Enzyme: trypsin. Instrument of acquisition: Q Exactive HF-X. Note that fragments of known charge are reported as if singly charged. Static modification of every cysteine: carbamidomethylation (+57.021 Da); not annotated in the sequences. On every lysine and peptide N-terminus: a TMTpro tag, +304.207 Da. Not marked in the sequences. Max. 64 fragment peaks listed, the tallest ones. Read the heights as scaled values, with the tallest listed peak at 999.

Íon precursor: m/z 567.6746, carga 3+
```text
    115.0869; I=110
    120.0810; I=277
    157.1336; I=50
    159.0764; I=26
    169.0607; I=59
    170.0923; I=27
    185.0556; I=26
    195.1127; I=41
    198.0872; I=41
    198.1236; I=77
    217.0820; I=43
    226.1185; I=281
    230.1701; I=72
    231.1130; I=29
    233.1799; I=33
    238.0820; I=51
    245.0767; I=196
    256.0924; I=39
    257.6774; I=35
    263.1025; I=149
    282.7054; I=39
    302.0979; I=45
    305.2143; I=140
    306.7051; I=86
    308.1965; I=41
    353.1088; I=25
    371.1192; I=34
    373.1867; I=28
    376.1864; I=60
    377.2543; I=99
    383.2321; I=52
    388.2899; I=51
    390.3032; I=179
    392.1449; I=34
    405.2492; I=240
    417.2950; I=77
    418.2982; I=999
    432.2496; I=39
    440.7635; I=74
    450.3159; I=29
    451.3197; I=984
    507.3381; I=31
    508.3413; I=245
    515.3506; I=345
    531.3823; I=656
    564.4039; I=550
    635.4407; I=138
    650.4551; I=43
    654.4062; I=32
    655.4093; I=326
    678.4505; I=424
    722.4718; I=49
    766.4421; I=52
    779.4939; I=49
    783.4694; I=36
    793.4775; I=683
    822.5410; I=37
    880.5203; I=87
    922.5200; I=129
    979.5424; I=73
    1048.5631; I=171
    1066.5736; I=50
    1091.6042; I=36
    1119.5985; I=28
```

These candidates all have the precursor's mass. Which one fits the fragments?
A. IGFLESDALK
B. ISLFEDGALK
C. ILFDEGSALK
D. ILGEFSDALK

C fits best.

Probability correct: 0.99
Ions assigned:
- Imm-F, 120.0810
- internal SA, 159.0764
- internal DE-CO, 217.0820
- internal DE, 245.0767
- internal FD, 263.1025
- y2(2+), 282.7054
- internal DEG, 302.0979
- whole tag, 305.2143
- internal LFD, 376.1864
- a1, 390.3032
- internal FDE, 392.1449
- b1, 418.2982
- y1, 451.3197
- b2, 531.3823
- y2, 564.4039
- y3, 635.4407
- a3, 650.4551
- b3, 678.4505
- y4, 722.4718
- y5, 779.4939
- b4, 793.4775
- b5, 922.5200
- b6, 979.5424
- b7-H2O, 1048.5631
- b7, 1066.5736
- b8-H2O, 1119.5985